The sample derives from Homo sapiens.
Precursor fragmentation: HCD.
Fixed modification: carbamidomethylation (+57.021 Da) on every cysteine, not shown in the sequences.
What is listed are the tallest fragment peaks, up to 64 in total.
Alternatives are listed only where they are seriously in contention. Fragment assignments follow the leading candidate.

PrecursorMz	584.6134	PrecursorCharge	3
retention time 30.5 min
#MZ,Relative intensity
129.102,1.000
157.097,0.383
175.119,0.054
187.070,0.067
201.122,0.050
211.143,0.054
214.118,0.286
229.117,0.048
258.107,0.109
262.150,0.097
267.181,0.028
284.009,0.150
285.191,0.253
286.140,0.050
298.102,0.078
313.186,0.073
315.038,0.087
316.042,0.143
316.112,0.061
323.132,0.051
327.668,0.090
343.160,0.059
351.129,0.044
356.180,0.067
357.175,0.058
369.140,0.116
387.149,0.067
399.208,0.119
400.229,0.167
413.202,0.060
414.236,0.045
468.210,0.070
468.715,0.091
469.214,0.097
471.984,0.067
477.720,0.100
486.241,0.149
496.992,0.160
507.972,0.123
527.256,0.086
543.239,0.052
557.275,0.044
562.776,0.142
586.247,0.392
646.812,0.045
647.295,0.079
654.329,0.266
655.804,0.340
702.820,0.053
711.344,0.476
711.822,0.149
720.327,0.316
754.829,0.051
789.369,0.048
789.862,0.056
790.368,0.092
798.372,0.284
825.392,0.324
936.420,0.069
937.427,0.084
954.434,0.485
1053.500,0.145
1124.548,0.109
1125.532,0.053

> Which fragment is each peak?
{"a2": 129.102, "b2": 157.097, "y1": 175.119, "EG internal": 187.070, "VE-CO internal": 201.122, "b3": 214.118, "VE internal": 229.117, "GEA internal": 258.107, "y2": 262.150, "a4": 285.191, "GVE internal": 286.140, "EGE-H2O internal": 298.102, "b4": 313.186, "EGE internal": 316.112, "y6^2": 327.668, "VQ(deam)N internal": 343.160, "y7^2": 356.180, "GEAV internal": 357.175, "EGEA internal": 387.149, "y3": 399.208, "y8^2": 413.202, "y9-H2O^2": 468.715, "y4-NH3": 469.214, "y9^2": 477.720, "y4": 486.241, "y10^2": 527.256, "y5": 557.275, "y11^2": 562.776, "y13-NH3^2": 647.295, "y6": 654.329, "y13^2": 655.804, "y7": 711.344, "y14^2": 720.327, "y16-NH3^2": 789.862, "y16-NH3^2 isotope": 790.368, "y16^2": 798.372, "y8": 825.392, "y9-H2O": 936.420, "y9": 954.434, "y10": 1053.500, "y11": 1124.548}

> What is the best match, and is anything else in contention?
1) GVGVEGEAVQ(deam)NGPASHSR (confidence 98%)

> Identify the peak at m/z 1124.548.
Identity of m/z 1124.548: y11 - the last 11 residues (AVQNGPASHSR), charge 1+.